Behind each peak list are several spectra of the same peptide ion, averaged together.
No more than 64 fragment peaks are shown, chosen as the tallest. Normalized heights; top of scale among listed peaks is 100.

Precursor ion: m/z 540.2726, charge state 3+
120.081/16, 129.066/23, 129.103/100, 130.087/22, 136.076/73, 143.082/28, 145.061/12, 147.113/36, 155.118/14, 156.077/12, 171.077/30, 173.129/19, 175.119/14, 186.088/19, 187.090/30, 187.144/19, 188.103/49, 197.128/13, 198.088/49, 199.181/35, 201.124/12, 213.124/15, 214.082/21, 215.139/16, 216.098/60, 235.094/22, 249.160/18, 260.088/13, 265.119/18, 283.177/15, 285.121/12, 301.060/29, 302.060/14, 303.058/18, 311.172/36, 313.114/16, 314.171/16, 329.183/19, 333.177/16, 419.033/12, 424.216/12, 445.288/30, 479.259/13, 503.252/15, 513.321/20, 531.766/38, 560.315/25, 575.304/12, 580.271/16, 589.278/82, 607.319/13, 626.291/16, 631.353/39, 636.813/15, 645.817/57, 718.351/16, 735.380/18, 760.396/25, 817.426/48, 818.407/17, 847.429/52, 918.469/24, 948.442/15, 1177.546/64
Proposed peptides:
  NTIIN[Deamidated]GSASEADAARK (99%)
Molecular formula: C65H111N21O27
Calculated monoisotopic mass: 1617.7958 Da
Explained intensity: 57%
Protein match: Stringent starvation protein A (sspA, P0ACA3)
Position in protein: 115-130
Protein's organism: Escherichia coli
Order not fixed by the main ion series: N1-T2, A13-R15
Annotated peaks:
129.10 y(1)-H2O
130.09 y(1)-NH3
143.08 AA internal
145.06 GS internal
147.11 y(1)
187.14 TI-CO internal
188.10 a(2)
197.13 TI-H2O internal
198.09 b(2)-H2O
215.14 TI internal
216.10 b(2)
260.09 N[Deamidated]GS internal
311.17 b(3)-H2O
329.18 b(3)
424.22 y(8) 2+
445.29 y(4)
503.25 y(10) 2+
531.77 y(11) 2+
560.32 y(5)
580.27 y(12)-H2O 2+
589.28 y(12) 2+
631.35 y(6)
636.81 y(13)-H2O 2+
645.82 y(13) 2+
760.40 y(7)
847.43 y(8)
918.47 y(9)
1177.55 y(12)

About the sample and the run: The sample analysed here came from Escherichia coli. Spectra were acquired by HCD fragmentation.